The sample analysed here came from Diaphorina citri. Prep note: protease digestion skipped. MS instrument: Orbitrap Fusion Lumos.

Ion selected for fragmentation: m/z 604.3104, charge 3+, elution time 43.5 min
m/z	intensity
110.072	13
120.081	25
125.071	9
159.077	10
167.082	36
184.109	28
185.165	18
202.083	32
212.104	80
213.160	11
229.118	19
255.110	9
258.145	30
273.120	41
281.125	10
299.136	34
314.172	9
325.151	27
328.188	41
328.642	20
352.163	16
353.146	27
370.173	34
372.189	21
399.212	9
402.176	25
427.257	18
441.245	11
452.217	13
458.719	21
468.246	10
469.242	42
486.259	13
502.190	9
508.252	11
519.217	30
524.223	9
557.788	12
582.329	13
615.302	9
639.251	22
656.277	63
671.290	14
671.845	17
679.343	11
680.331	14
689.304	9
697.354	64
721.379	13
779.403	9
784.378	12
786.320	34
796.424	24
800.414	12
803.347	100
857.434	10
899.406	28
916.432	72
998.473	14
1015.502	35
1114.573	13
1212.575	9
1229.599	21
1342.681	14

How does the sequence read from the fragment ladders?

Neutral precursor mass: 1809.909 Da, from m/z 604.3104 at charge 3+.

In the y series, reading runs from the C-terminus and begins at water plus a proton (19.018):
y(n) 519.217: +500.199 = residues left unassigned
y(n) 656.277: +137.060 = H
y(n) 803.347: +147.070 = F
y(n) 916.432: +113.085 = L/I
y(n) 1015.502: +99.070 = V
y(n) 1114.573: +99.071 = V
y(n) 1229.599: +115.026 = D
y(n) 1342.681: +113.082 = L/I
Remainder from the last y ion to MH+: 468.24 = residues left unassigned

b series from the N-terminal end, starting value H+ (1.007):
b2 212.104: +211.097 = a gap, perhaps N + P
b3 299.136: +87.032 = S
b4 370.173: +71.037 = A
b5 469.242: +99.069 = V
b6 582.329: +113.087 = L/I
b7 697.354: +115.025 = D
b8 796.424: +99.070 = V

Together the steps give <211.097>SAVLDVVLFH<500.199>, with each open stretch written as its mass. Each L may be isoleucine.

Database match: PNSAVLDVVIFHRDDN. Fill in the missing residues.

211.097 Da is PN, whose residues add up to 211.096.
500.199 Da is RDDN, whose residues add up to 500.198.
Peptide mass: 1809.901 Da (calculated).

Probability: 99%
Ions assigned: 110.072 [Imm-H]; 120.081 [Imm-F]; 159.077 [SA internal]; 184.109 [a2]; 185.165 [VL-CO internal]; 202.083 [NS internal]; 212.104 [b2]; 213.160 [VL internal]; 229.118 [LD internal]; 255.110 [NSA-H2O internal]; 258.145 [SAV internal]; 273.120 [NSA internal]; 281.125 [b3-H2O]; 299.136 [b3]; 314.172 [DVV internal]; 328.188 [VLD internal]; 328.642 [y5++]; 352.163 [b4-H2O]; 353.146 [b4-NH3]; 370.173 [b4]; 372.189 [NSAV internal]; 402.176 [y6++]; 427.257 [VLDV internal]; 441.245 [a5]; 452.217 [b5-NH3]; 458.719 [y7++]; 469.242 [b5]; 502.190 [y4-NH3]; 508.252 [y8++]; 519.217 [y4]; 524.223 [HRDD internal]; 557.788 [y9++]; 582.329 [b6]; 615.302 [y10++]; 639.251 [y5-NH3]; 656.277 [y5]; 671.845 [y11++]; 679.343 [b7-H2O]; 680.331 [b7-NH3]; 697.354 [b7]; 721.379 [y12++]; 779.403 [b8-NH3]; 786.320 [y6-NH3]; 796.424 [b8]; 800.414 [y14++]; 803.347 [y6]; 857.434 [y15++]; 899.406 [y7-NH3]; 916.432 [y7]; 998.473 [y8-NH3]; 1015.502 [y8]; 1114.573 [y9]; 1212.575 [y10-NH3]; 1229.599 [y10]; 1342.681 [y11]